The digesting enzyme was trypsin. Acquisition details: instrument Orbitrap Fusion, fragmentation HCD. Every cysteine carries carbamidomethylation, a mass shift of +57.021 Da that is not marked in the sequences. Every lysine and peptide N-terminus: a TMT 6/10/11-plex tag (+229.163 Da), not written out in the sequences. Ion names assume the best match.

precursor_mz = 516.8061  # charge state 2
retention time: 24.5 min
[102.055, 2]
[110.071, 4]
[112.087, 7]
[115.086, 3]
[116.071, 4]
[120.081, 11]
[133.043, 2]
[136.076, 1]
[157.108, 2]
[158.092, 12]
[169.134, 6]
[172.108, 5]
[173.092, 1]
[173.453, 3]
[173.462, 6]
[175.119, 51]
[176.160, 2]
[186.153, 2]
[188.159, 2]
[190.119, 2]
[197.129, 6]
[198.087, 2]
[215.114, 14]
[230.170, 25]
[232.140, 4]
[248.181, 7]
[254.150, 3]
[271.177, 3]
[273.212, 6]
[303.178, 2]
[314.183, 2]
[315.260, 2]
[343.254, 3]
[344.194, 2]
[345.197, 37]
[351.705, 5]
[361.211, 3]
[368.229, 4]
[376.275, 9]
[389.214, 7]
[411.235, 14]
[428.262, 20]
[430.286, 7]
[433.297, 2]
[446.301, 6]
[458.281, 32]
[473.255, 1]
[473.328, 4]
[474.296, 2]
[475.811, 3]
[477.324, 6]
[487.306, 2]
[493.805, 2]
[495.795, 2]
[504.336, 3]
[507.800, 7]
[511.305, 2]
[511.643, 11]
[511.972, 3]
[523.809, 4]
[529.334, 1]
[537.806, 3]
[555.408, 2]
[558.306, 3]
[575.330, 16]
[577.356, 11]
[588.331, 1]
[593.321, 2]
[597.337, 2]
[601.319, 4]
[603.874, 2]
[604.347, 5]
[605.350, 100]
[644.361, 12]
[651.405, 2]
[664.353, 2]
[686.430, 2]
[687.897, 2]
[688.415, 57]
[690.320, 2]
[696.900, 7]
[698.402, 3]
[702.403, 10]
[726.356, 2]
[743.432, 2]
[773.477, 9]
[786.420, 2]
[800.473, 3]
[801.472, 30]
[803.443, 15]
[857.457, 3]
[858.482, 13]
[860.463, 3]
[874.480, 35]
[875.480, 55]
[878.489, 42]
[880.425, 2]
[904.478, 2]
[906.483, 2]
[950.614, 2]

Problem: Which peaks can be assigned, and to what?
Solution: 175.12 y1 +R; 232.14 y2 +G; 428.26 y4 +PV; 575.33 y5 +F; 688.42 y6 +L; 345.20 b1 +D; 458.28 b2 +L; 605.35 b3 +F; 702.40 b4 +P; 801.47 b5 +V; 157.11 y1-H2O; 158.09 y1-NH3; 215.11 y2-NH3; 314.18 y3-NH3; 411.24 y4-NH3; 558.31 y5-NH3; 430.29 a2; 577.36 a3; 773.48 a5; 507.80 parent-H2O^2+; 169.13 PV-CO internal; 197.13 PV internal; 254.15 PVG internal; 344.19 FPV internal; 112.09 R-NH3 immonium; 120.08 F immonium; 230.17 intact tag

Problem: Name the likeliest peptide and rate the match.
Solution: DLFPVGR [99%]

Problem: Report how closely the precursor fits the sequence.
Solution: Theoretical m/z 516.8056; mass error +0.9 ppm.

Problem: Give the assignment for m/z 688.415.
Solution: It is y6 at m/z 688.415: the last 6 residues (LFPVGR), charge 1+.

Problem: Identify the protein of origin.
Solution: Quinone oxidoreductase-like protein 1 (CRYZL1, O95825), residues 58 to 64.

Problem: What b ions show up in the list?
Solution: b1, b2, b3, b4 and b5.